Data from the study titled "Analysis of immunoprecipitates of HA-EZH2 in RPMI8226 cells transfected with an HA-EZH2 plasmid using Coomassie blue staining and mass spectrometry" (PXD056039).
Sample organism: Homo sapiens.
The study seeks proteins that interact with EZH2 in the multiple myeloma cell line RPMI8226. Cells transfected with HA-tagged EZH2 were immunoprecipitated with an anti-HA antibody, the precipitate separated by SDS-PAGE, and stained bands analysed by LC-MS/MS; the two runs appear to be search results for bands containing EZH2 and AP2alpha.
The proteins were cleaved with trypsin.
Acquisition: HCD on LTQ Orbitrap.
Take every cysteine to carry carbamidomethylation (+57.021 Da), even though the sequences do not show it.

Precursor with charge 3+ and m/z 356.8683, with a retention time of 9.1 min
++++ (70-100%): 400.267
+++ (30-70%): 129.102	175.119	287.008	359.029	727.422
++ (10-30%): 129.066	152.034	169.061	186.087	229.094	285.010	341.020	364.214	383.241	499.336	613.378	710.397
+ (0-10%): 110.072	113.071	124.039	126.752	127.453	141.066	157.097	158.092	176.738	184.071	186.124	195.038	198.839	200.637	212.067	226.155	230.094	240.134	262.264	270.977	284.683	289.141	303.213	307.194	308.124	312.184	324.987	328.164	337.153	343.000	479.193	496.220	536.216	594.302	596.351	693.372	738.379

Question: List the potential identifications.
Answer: GQGVNNVPKR (near certain, 99%)

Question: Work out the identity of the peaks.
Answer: 129.102: internal GV-CO | 157.097: internal GV | 158.092: a2 | 169.061: b2-NH3 | 175.119: y1 | 186.087: b2 | 200.637: y3 2+ | 226.155: internal PK | 229.094: internal NN | 230.094: internal NN 13C | 303.213: y2 | 307.194: y5 2+ | 328.164: internal VNN | 364.214: y6 2+ | 383.241: y3-NH3 | 400.267: y3 | 499.336: y4 | 596.351: y5-NH3 | 613.378: y5 | 710.397: y6-NH3 | 727.422: y6

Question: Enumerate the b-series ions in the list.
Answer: b2.

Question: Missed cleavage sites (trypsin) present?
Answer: 1 left uncut: after K9.

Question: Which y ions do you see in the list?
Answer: y1, y2, y3, y4, y5 and y6.